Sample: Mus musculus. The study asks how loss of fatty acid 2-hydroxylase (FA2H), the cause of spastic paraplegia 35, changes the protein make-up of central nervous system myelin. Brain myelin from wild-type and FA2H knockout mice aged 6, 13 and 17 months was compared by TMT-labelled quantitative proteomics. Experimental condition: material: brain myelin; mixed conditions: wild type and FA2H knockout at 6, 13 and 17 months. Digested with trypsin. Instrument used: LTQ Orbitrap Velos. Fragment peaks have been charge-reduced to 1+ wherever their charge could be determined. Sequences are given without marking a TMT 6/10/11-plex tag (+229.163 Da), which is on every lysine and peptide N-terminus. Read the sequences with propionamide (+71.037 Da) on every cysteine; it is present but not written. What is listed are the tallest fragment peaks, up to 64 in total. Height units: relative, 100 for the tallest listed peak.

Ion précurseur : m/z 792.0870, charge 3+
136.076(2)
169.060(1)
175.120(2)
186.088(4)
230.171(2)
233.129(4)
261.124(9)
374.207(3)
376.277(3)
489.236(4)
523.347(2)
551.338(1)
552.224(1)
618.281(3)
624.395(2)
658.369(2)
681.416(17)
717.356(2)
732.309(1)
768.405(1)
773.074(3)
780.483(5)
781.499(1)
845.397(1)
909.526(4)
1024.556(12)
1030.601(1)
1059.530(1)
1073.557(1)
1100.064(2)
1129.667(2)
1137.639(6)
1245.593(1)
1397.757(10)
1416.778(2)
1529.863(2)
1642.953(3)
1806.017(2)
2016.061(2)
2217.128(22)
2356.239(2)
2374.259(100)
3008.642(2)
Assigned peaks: y1 +R = 175.120; y5 = 732.309; y6 +L = 845.397; y8 +TL = 1059.530; y10 +GE = 1245.593; y15 = 2016.061; b5 = 1030.601; b6 +V = 1129.667; b8(2+) +GE = 658.369; b9 +T = 1416.778; b10 +L = 1529.863; b11 +L = 1642.953; b12 +Y = 1806.017; y4-17 = 552.224; p = 2374.259; Y immonium = 136.076; tag ion = 230.171
Peptide: EQGKEVGETLLYYGCR
Chance of being right: 0.90
Lower-ranked matches: none close
PTMs: only the fixed ones | Formula: C99[13C]8H170N24[15N]2O32S | Calculated mass: 2373.2404 Da | Intensity explained: 50% | Bonds covered: 9 of 15 | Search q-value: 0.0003 | Neutral mass: 2373.239 Da | Stretches of unproven order: Q2-E5, G7-E8, Y13-C15